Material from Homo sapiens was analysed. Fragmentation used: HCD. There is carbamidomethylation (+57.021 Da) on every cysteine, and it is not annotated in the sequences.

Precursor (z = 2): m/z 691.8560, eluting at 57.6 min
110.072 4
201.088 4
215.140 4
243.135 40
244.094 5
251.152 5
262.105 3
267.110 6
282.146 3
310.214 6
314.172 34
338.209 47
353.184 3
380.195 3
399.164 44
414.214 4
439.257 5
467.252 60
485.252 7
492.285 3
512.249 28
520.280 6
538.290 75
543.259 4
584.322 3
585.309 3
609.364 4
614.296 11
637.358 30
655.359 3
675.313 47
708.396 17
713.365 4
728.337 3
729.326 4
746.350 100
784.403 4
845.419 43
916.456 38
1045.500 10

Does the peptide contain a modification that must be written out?
Yes, list cyclisation to pyroglutamate on the N-terminus.

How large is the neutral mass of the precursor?
1381.697 Da. Working: subtract the proton mass 1.00728 from the m/z, then multiply by 2.

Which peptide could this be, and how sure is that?
[-17.0265]-QILEAVAYLHEN
Reliability: 0.99
Could also be: none found

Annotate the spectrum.
110.07 imm H | 201.09 int. EA | 215.14 int. LE-CO | 243.14 int. LE | 244.09 y2-H2O | 251.15 int. LH | 262.11 y2 | 267.11 int. HE | 310.21 a3 | 314.17 int. LEA | 338.21 b3 | 380.20 int. LHE | 399.16 y3 | 414.21 int. YLH | 439.26 a4 | 467.25 b4 | 485.25 int. AYLH | 512.25 y4 | 520.28 b5-H2O | 538.29 b5 | 543.26 int. YLHE | 609.36 a6 | 637.36 b6 | 675.31 y5 | 708.40 b7 | 728.34 y6-H2O | 729.33 y6-NH3 | 746.35 y6 | 845.42 y7 | 916.46 y8 | 1045.50 y9

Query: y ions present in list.
y2, y3, y4, y5, y6, y7, y8 and y9.